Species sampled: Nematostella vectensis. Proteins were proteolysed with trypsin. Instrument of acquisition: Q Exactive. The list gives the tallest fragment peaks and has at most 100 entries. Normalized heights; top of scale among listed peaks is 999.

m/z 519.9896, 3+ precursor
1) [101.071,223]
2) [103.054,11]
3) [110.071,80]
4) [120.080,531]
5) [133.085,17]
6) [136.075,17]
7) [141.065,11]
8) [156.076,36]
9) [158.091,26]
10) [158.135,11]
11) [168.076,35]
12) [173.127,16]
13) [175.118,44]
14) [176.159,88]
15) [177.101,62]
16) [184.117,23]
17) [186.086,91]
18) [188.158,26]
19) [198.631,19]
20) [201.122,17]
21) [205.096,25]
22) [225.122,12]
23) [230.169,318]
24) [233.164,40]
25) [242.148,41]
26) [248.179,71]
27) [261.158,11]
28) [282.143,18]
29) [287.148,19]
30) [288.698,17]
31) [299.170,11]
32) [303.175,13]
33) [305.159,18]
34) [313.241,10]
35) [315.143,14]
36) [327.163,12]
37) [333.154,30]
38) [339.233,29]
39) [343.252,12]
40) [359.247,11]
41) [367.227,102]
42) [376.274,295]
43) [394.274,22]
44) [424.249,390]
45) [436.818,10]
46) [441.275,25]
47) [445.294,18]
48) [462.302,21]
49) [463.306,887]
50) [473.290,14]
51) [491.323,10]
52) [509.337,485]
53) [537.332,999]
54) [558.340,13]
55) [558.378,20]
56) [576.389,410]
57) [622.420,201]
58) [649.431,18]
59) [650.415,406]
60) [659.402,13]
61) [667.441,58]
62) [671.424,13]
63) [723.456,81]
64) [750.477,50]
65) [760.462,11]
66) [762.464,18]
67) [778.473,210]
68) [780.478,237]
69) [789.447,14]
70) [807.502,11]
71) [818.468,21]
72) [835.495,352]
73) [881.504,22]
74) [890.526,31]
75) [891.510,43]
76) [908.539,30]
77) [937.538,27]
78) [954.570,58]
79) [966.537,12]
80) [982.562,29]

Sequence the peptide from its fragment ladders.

The precursor has m/z 519.9896 and charge 3+, which gives a neutral mass of 1556.947 Da.

y ions in order from the C-terminus, measured from water plus a proton (19.018):
y1 376.274: +357.256 = K(+229.16)
y2 463.306: +87.032 = S
y3 576.389: +113.083 = L/I
y4 723.456: +147.067 = F
y5 780.478: +57.022 = G
y6 908.539: +128.061 = Q
MH+ exceeds the last y ion by 649.42, corresponding to residues not identified by this step

Start at 1.007 (a proton) and follow the b series from the N-terminus:
b1 367.227: +366.220 = H with the terminal +229.16
b2 424.249: +57.022 = G
b3 537.332: +113.083 = L/I
b4 650.415: +113.083 = L/I
b5 778.473: +128.058 = Q
b6 835.495: +57.022 = G
b7 982.562: +147.067 = F
Last b ion to MH+ minus water: 557.38 = residues not identified by this step

Calculated mass 1556.944 Da; matched peptide [TMT6plex]-HGLIQGFLSK[TMT6plex]. The masses do not tell L from I, so that choice is not read from the ladders.

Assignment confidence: firm
Peak labels: b3 = 537.332, y2 = 463.306, immonium F = 120.080, a3 = 509.337, y3 = 576.389, b4 = 650.415, b2 = 424.249, b6 = 835.495, cleaved tag = 230.169, y1 = 376.274, y5 = 780.478, immonium Q = 101.071, b5 = 778.473, a4 = 622.420, b1 = 367.227, internal QG = 186.086, y4 = 723.456, immonium H = 110.071, internal GF-28 = 177.101, a7 = 954.570, a5 = 750.477, y6-17 = 891.510, internal IQ = 242.148, internal FL-28 = 233.164, y6-18 = 890.526, internal QGF = 333.154, y6 = 908.539, b7 = 982.562, a1 = 339.233, internal QG-28 = 158.091, internal GF = 205.096, b1(2+) = 184.117, b6-17 = 818.468, y3-18 = 558.378, y5-18 = 762.464, y2-18 = 445.294, internal LS = 201.122, y3(2+) = 288.698, internal LS-28 = 173.127, y1-17 = 359.247, b5-18 = 760.462, internal IQG = 299.170, internal FL = 261.158, a6 = 807.502